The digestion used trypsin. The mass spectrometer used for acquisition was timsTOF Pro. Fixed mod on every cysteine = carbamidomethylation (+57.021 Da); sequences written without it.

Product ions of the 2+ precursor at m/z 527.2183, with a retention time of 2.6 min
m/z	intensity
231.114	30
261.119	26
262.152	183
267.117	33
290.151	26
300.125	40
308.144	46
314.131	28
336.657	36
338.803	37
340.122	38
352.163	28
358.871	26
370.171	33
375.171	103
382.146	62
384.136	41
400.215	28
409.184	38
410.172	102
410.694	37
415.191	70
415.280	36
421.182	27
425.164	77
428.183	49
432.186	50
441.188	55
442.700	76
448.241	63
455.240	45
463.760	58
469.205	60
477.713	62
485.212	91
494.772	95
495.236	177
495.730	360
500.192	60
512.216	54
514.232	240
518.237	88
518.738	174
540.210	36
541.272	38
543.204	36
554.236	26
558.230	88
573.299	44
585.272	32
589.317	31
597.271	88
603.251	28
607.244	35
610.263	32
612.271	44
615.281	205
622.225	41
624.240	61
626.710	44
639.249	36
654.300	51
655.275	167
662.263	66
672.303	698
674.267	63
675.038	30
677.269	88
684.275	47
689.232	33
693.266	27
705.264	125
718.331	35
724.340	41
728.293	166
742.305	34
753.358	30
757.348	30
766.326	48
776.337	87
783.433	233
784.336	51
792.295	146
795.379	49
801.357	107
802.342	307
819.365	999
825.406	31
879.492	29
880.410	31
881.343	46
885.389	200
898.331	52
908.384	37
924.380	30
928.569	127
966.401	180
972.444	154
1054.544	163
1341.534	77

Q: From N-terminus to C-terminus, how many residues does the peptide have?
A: Residues: 9.

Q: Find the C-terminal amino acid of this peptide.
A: R, that is, arginine.

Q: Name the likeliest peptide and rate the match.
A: SM[Oxidation]FGTHDSR
Estimated confidence: confident, 99%
Competing matches: none

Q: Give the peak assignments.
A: 262.15: y2, 308.14: y5(2+), 336.66: y6(2+), 340.12: int HDS, 382.15: b3, 512.22: a5, 514.23: y4, 540.21: b5, 597.27: y5-18, 615.28: y5, 654.30: y6-18, 655.28: y6-17, 672.30: y6, 677.27: b6, 728.29: b7-64, 792.30: b7, 801.36: y7-18, 802.34: y7-17, 819.37: y7, 966.40: y8

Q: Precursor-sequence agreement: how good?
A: Since the calculated m/z is 527.2245, the error works out to -11.9 ppm.